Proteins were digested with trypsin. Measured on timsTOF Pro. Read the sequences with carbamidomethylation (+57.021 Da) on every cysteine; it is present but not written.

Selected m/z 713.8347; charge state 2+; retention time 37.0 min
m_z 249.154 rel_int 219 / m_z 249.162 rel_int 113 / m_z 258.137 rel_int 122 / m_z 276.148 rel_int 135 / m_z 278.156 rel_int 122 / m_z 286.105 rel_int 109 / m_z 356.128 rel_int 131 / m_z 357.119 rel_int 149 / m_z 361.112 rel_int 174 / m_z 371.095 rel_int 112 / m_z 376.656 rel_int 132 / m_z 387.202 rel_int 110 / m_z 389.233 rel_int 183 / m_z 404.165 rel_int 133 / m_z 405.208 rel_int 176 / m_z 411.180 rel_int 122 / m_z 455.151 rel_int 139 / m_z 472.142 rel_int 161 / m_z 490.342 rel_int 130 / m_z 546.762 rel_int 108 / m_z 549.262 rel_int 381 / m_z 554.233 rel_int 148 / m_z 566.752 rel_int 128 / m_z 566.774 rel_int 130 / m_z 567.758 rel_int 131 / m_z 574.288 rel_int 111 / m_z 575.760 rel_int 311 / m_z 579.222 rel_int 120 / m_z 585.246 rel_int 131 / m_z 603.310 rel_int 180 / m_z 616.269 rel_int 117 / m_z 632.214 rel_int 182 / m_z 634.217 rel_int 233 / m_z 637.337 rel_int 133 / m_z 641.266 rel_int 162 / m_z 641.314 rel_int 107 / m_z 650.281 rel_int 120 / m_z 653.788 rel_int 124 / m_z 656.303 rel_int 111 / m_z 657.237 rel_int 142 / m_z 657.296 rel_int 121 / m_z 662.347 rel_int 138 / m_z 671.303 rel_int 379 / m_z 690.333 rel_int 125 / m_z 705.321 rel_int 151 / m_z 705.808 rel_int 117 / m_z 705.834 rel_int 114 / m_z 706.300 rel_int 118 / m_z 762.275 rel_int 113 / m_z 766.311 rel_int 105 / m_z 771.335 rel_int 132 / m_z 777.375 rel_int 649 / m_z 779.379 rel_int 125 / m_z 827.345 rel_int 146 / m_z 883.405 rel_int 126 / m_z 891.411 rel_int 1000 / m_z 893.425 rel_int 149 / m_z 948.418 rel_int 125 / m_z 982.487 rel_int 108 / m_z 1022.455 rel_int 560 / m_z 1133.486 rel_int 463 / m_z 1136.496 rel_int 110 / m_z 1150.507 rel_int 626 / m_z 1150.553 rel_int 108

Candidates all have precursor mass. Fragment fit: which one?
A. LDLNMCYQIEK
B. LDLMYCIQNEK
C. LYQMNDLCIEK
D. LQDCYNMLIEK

The peptide is LYQMNDLCIEK (C). Matches (b and y ions) = 2 for A, 1 for B, 10 for C and 2 for D.

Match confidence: almost certain
Fragment matches:
- a2, 249.162
- y2-18, 258.137
- y2, 276.148
- int. MND, 361.112
- b3-18, 387.202
- y3, 389.233
- b3, 405.208
- y4, 549.262
- y9-18^2, 566.752
- y9^2, 575.760
- b5, 650.281
- y10^2, 657.296
- y5, 662.347
- parent-17^2, 705.321
- y6, 777.375
- y7, 891.411
- y8, 1022.455
- y9-17, 1133.486
- y9, 1150.507